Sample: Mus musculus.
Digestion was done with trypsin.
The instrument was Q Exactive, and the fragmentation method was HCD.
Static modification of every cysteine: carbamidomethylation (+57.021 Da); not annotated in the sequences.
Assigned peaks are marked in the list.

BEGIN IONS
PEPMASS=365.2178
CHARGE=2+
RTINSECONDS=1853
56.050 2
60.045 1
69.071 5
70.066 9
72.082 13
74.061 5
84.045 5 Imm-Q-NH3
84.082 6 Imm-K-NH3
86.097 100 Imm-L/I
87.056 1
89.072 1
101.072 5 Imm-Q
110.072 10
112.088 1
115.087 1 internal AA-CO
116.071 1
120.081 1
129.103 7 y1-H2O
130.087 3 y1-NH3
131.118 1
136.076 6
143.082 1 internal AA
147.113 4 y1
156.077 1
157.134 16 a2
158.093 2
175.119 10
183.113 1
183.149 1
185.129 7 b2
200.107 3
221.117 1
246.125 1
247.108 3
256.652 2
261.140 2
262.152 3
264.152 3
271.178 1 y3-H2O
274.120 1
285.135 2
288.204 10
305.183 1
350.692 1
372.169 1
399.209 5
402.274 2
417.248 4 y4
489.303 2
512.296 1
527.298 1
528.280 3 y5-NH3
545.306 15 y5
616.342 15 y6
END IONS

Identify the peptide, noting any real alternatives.
1. LAQQAAK	high

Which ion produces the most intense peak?
The peak at m/z 86.097 comes from Imm-L/I, that is, the immonium ion of leucine or isoleucine.

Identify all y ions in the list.
y1, y4, y5 and y6.

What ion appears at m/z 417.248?
m/z 417.248 is due to y4, that is, the last 4 residues (QAAK), charge 1+.